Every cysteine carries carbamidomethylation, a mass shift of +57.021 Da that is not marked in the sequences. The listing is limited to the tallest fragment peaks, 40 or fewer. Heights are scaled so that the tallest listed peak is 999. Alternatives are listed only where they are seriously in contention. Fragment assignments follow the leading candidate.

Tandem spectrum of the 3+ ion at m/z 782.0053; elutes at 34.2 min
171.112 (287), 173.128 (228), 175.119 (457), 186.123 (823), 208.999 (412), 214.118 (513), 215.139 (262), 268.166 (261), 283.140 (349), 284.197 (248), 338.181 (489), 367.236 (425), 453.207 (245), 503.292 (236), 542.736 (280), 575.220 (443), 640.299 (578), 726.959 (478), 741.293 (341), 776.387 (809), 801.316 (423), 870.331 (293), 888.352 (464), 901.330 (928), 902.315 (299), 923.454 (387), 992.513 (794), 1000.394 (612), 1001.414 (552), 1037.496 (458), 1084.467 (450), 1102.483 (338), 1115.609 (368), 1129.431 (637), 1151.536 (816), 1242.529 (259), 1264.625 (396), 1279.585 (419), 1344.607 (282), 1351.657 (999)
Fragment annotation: y6 901.330 | y8 1129.431 | y7 1000.394 | y2 338.181 | b7 888.352 | y1 175.119 | b9-H2O 1084.467 | b4 575.220 | b6 801.316 | y5 741.293 | b9 1102.483 | b7-H2O 870.331 | b11 1344.607 | b9-H2O 2+ 542.736 | y9 1242.529 | y3 453.207
Top candidate: RCEEPESLTLEVCQCDYR, firm
Modifications: only the fixed ones
Theoretical neutral mass: 2342.9930 Da
Backbone bonds with an ion: 11 of 17
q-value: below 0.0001
Probable second peptide in the scan: NVSLNNFSADQVTR (2+), giving b2 214.118 | y4 503.292 | y7 776.387 | y8 923.454 | y9 1037.496 | y10 1151.536 | y11 1264.625 | y12 1351.657

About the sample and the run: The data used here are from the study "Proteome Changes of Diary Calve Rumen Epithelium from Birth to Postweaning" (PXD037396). The sample was taken from Bos taurus. The sample: strain: Holstein; material: rumen epithelium. Digestion was done with trypsin. Tandem mass spectra were obtained on Q Exactive HF by means of HCD fragmentation.